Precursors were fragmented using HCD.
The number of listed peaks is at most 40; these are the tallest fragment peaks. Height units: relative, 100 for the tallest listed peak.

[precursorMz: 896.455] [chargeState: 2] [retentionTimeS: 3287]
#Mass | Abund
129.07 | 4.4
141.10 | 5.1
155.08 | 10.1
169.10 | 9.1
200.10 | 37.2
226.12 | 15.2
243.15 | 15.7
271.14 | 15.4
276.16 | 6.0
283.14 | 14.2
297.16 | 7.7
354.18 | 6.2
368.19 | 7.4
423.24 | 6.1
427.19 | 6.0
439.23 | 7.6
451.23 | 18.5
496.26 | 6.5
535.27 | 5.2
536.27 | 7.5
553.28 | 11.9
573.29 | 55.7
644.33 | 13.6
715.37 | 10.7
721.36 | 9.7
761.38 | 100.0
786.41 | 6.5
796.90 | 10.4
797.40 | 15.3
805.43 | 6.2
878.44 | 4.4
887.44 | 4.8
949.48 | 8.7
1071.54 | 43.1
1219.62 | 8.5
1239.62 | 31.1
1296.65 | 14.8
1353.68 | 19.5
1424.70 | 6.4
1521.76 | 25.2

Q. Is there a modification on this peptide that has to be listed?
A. Nope.

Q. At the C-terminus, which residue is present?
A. Lysine, written K.

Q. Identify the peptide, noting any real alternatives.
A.
- AGAAPAGGPAPSTAAAPAEEK, 99%

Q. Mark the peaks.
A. 129.07 b2 | 141.10 int(AP-CO) | 155.08 int(GP) | 169.10 int(AP) | 200.10 b3 | 226.12 int(PAG) | 243.15 a4 | 271.14 b4 | 276.16 y2 | 283.14 int(PAGG) | 297.16 int(GAAP) | 368.19 b5 | 427.19 int(PAEE) | 439.23 b6 | 451.23 int(PAGGPA) | 496.26 b7 | 535.27 b8-H2O | 536.27 y11^2+ | 553.28 b8 | 573.29 y5 | 644.33 y6 | 715.37 y7 | 721.36 b10 | 761.38 y17^2+ | 786.41 y8 | 796.90 y18^2+ | 797.40 y18^2+ isotope | 887.44 y9 | 1071.54 y11 | 1219.62 b16 | 1239.62 y13 | 1296.65 y14 | 1353.68 y15 | 1424.70 y16 | 1521.76 y17

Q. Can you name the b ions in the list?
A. b2, b3, b4, b5, b6, b7, b8, b10 and b16.